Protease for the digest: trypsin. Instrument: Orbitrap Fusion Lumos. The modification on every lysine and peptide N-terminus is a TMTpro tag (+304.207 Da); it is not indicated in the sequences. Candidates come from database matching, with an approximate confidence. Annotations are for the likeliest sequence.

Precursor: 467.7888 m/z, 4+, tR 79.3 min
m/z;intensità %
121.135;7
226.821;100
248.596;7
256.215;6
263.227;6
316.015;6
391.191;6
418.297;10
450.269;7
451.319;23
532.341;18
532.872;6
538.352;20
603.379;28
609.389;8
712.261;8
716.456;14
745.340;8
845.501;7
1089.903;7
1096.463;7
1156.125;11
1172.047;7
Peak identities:
603.379	b3
451.319	y1
538.352	y2
532.341	b2
716.456	b4
418.297	b1
609.389	y3
845.501	b5
Candidates, best first:
1. INALETVTIASK (99%)
Modified residues: only the fixed ones; Theoretical neutral mass: 1867.1276 Da; Precursor mass error: -0.8 ppm; Cleavages seen: 8 of 11